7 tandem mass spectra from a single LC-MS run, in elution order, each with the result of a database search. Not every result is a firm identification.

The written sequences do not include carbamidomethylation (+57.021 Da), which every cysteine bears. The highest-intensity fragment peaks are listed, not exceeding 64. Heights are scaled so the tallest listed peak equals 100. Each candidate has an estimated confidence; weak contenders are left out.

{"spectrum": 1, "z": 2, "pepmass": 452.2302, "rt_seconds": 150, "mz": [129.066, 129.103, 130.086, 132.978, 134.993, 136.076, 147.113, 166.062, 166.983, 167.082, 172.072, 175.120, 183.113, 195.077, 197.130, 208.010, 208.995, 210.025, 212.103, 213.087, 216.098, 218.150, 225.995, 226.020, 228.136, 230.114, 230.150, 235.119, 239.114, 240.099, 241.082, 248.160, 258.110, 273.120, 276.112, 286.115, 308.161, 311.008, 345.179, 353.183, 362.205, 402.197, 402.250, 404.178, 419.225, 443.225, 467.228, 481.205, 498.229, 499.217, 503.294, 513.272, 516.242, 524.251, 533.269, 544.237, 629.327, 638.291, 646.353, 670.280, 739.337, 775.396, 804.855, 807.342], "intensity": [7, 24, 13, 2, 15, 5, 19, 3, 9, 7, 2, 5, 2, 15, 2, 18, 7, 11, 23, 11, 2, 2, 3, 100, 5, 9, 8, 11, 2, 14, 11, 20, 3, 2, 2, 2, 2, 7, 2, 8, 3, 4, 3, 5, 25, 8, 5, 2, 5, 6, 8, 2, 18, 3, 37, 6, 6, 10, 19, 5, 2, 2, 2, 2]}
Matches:
1) QELNGNTK - 99%
Peaks accounted for: 533.269 [y5], 419.225 [y4], 129.103 [y1-H2O], 248.160 [y2], 646.353 [y6], 147.113 [y1], 516.242 [y5-NH3], 240.099 [b2-H2O], 130.086 [y1-NH3], 241.082 [b2-NH3], 638.291 [b6-H2O], 230.114 [a2], 443.225 [prec-H2O++], 353.183 [b3-H2O], 230.150 [y2-H2O], 629.327 [y6-NH3], 228.136 [LN internal], 467.228 [b4-H2O], 402.197 [y4-NH3], 524.251 [b5-H2O], 258.110 [b2], 362.205 [y3], 775.396 [y7], 286.115 [NGN internal], 172.072 [NG internal], 273.120 [GNT internal], 216.098 [NT internal], 739.337 [b7-H2O], 345.179 [y3-NH3]

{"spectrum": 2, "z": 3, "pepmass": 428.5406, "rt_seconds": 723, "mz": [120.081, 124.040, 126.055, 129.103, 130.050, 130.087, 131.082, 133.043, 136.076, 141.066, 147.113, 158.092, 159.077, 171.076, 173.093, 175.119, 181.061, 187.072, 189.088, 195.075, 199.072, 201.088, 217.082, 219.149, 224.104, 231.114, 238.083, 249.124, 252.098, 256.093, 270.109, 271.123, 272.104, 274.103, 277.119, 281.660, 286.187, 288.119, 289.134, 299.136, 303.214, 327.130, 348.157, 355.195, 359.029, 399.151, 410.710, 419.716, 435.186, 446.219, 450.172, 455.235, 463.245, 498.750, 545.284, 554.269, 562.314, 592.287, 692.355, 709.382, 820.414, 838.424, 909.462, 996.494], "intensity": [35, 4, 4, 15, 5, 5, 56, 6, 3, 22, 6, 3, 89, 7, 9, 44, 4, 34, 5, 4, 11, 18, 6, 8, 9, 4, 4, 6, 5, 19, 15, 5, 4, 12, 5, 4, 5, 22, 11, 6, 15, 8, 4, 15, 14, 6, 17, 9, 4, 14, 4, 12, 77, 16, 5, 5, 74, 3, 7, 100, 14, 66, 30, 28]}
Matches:
1) TGESAEFVCKR - 99%
Peaks accounted for: 709.382 [y5], 159.077 [b2], 463.245 [y3], 562.314 [y4], 838.424 [y6], 131.082 [a2], 175.119 [y1], 120.081 [imm(F)], 187.072 [GE internal], 909.462 [y7], 996.494 [y8], 288.119 [b3], 141.066 [b2-H2O], 256.093 [GES-H2O internal], 201.088 [AE internal], 410.710 [y6-H2O++], 498.750 [y8++], 355.195 [y5++], 270.109 [b3-H2O], 303.214 [y2], 446.219 [y3-NH3], 820.414 [y6-H2O], 455.235 [y7++], 274.103 [GES internal], 289.134 [CK internal], 199.072 [ES-H2O internal], 173.093 [AE-CO internal], 419.716 [y6++], 692.355 [y5-NH3], 249.124 [EF-CO internal], 217.082 [ES internal], 133.043 [imm(C(cam))], 189.088 [ES-CO internal], 286.187 [y2-NH3], 554.269 [y9-H2O++], 277.119 [EF internal], 545.284 [y4-NH3], 281.660 [y4++], 348.157 [AEF internal], 435.186 [SAEF internal], 158.092 [y1-NH3]

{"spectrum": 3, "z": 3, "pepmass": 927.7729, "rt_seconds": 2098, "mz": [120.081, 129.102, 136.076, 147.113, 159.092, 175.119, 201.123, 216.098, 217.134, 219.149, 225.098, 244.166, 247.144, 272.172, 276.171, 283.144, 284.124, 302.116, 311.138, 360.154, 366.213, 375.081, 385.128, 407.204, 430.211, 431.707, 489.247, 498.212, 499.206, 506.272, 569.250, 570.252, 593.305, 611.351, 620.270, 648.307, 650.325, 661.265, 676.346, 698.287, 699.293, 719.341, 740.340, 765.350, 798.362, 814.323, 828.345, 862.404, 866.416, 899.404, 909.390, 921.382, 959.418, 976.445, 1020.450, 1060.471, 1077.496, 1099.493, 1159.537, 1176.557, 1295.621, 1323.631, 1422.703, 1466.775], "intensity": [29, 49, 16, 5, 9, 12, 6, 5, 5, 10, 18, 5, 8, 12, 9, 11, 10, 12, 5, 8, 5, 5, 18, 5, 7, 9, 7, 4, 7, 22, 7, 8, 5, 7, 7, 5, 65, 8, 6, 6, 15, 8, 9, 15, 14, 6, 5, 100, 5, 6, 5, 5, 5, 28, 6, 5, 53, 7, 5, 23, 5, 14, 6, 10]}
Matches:
1) YFKPGM(+15.99)PFDLM(+15.99)VFVTNPDGSPAYR - 98%
Peaks accounted for: 862.404 [y8], 650.325 [y6], 1077.496 [y10], 120.081 [imm(F)], 976.445 [y9], 1176.557 [y11], 506.272 [y4], 136.076 [imm(Y)], 765.350 [y7], 1323.631 [y12], 175.119 [y1], 302.116 [PGM(+15.99) internal], 283.144 [a2], 219.149 [VF-CO internal], 276.171 [FK internal], 431.707 [y8++], 740.340 [b6], 719.341 [PFDLM(+15.99)V internal], 247.144 [VF internal], 360.154 [PFD internal], 661.265 [PGM(+15.99)PFD internal], 430.211 [KPGM(+15.99) internal], 620.270 [PFDLM(+15.99) internal], 489.247 [y4-NH3], 1099.493 [b9], 201.123 [VT internal], 1422.703 [y13], 676.346 [b6-CH4SO], 1159.537 [y11-NH3], 959.418 [y9-NH3], 1060.471 [y10-NH3], 216.098 [TN internal], 593.305 [b5], 311.138 [b2]

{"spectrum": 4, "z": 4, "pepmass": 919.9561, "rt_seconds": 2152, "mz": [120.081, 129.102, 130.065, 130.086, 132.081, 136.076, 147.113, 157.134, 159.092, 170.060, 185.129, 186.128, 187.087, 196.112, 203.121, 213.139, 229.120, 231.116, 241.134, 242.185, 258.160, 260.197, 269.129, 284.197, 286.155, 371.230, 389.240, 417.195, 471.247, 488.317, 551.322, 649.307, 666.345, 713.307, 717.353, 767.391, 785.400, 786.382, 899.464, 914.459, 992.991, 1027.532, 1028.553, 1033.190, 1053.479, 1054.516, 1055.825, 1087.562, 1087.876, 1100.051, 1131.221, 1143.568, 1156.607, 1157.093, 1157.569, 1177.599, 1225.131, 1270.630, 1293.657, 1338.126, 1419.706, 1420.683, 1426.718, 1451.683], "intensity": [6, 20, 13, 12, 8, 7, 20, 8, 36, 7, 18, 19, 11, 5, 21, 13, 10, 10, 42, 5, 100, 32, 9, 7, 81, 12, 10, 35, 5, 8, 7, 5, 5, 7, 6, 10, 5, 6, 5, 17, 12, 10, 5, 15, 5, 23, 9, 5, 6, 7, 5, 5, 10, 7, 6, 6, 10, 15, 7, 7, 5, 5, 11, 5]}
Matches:
1) WVMVPM(+15.99)MSLHHLTIPYFRDEELSCTVVELK - 45%
2) WVMVPMM(+15.99)SLHHLTIPYFRDEELSCTVVELK - 45%
Peaks accounted for (best match): 258.160 [a2], 286.155 [b2], 159.092 [imm(W)], 417.195 [b3], 260.197 [y2], 1054.516 [y26+++], 203.121 [VM-CO internal], 147.113 [y1], 129.102 [y1-H2O], 130.086 [y1-NH3], 371.230 [y3-H2O], 992.991 [y16++], 1225.131 [y20++], 1156.607 [y19++], 231.116 [VM internal], 389.240 [y3], 229.120 [VE internal], 488.317 [y4], 136.076 [imm(Y)], 713.307 [PM(+15.99)MSLH internal], 1293.657 [y21++], 1100.051 [y18++], 120.081 [imm(F)], 1177.599 [y10], 1131.221 [y28+++], 1087.562 [y27+++], 242.185 [y2-H2O]

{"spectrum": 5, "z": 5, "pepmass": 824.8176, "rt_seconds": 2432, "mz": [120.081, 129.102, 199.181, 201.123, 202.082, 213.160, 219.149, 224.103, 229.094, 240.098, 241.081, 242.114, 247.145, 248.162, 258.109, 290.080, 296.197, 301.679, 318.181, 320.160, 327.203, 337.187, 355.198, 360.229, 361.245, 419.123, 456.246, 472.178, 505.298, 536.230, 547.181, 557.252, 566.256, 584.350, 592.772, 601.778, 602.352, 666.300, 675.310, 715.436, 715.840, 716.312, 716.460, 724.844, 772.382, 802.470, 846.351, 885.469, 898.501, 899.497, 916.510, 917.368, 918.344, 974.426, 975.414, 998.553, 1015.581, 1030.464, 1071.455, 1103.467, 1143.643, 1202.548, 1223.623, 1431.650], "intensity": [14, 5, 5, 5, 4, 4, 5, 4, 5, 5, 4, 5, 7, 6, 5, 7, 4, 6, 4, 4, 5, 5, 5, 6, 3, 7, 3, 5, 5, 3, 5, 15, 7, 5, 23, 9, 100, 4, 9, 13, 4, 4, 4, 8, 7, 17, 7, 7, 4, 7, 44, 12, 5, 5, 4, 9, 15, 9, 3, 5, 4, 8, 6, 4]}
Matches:
1) NNNEKDMALTAFVLISLQEAKDICEEQVNSLPGSITK - 99%
Peaks accounted for: 602.352 [y6], 916.510 [y9], 592.772 [b11-H2O++], 802.470 [y8], 557.252 [b10-H2O++], 1015.581 [y10], 120.081 [imm(F)], 715.436 [y7], 917.368 [b8], 675.310 [b12++], 998.553 [y10-NH3], 1030.464 [b9], 601.778 [b11++], 1202.548 [b11], 724.844 [b13++], 566.256 [b10++], 419.123 [CEE internal], 772.382 [b14-H2O++], 247.145 [FV internal], 290.080 [CE internal], 846.351 [b7], 248.162 [y2], 1223.623 [b22++], 360.229 [FVL internal], 301.679 [y6++], 258.109 [QE internal], 229.094 [b2], 129.102 [y1-H2O], 472.178 [b4], 219.149 [FV-CO internal], 201.123 [IS internal], 242.114 [PGS internal], 355.198 [SLPG internal], 505.298 [y5], 240.098 [QE-H2O internal], 547.181 [CEEQ internal], 1143.643 [y11], 213.160 [VL internal], 318.181 [AFV internal], 666.300 [b12-H2O++], 1431.650 [b13-NH3], 898.501 [y9-H2O], 715.840 [b13-H2O++], 320.160 [TAF internal], 224.103 [PGS-H2O internal], 202.082 [NS internal], 456.246 [PGSIT internal], 361.245 [y3]

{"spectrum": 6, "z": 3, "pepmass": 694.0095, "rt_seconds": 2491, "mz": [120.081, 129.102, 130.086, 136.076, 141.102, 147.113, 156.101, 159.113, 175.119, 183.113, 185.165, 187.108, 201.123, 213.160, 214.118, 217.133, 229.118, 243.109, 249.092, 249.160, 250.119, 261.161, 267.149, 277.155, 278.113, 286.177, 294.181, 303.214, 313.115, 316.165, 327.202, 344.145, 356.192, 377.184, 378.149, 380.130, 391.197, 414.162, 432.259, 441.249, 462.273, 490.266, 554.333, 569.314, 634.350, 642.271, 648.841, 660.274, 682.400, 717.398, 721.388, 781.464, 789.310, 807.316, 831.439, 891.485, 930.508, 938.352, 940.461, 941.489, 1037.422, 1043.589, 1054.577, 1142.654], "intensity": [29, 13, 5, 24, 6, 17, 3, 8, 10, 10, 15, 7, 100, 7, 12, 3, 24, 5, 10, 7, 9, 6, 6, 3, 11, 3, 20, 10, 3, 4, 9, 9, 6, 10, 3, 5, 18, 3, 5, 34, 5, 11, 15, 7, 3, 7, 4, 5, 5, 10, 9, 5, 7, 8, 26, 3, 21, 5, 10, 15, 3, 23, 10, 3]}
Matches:
1) DLDSQTM(+15.99)MVLVNYIFFK - 98%
Peaks accounted for: 201.123 [a2], 441.249 [y3], 120.081 [imm(F)], 831.439 [y6], 136.076 [imm(Y)], 229.118 [b2], 1043.589 [y8], 930.508 [y7], 294.181 [y2], 391.197 [NYI internal], 147.113 [y1], 554.333 [y4], 185.165 [VL-CO internal], 129.102 [y1-H2O], 214.118 [VN internal], 278.113 [NY internal], 490.266 [LVNY internal], 249.092 [TM(+15.99) internal], 717.398 [y5], 377.184 [VNY internal], 250.119 [NY-CO internal], 327.202 [LVN internal], 344.145 [b3], 807.316 [b7], 789.310 [b7-H2O], 213.160 [VL internal], 642.271 [b6-H2O], 261.161 [IF internal], 938.352 [b8], 380.130 [TM(+15.99)M internal], 130.086 [y1-NH3], 660.274 [b6], 1142.654 [y9], 1037.422 [b9], 378.149 [M(+15.99)MV internal], 277.155 [y2-NH3]

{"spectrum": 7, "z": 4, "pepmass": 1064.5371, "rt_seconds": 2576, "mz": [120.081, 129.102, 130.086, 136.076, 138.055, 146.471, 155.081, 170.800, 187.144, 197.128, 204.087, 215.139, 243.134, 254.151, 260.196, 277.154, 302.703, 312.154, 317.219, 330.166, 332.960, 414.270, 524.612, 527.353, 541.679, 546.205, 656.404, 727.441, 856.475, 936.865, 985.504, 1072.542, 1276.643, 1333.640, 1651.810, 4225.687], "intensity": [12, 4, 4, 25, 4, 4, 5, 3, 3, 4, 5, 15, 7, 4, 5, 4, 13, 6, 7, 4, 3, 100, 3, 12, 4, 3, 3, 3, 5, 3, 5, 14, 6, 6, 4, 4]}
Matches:
1) ELSYYSLEDLNNKYLYIAVTVIESTGGFSEEAEIPGIK - 90%
Peaks accounted for: 414.270 [y4], 136.076 [imm(Y)], 215.139 [a2], 1072.542 [y10], 120.081 [imm(F)], 527.353 [y5], 243.134 [b2], 317.219 [y3], 1333.640 [y13], 1276.643 [y12], 312.154 [b3-H2O], 985.504 [y9], 856.475 [y8], 155.081 [PG internal], 260.196 [y2], 277.154 [YL internal], 130.086 [y1-NH3], 129.102 [y1-H2O], 330.166 [b3], 656.404 [y6], 727.441 [y7]

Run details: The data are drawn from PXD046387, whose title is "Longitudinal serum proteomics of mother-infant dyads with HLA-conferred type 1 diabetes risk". The material is from Homo sapiens. Serum proteomes were profiled longitudinally in mother-infant dyads with HLA-conferred type 1 diabetes susceptibility, where infants were weaned to extensively hydrolyzed or regular infant formula. Maternal samples were taken in pregnancy, at delivery and postpartum, and infant samples from cord blood onward, to study feeding effects, dyad correlations and perinatal and age-related changes. The sample: material: serum; clinical group: HLA-conferred type 1 diabetes risk. The protease used was trypsin. Instrument: Q Exactive HF, HCD.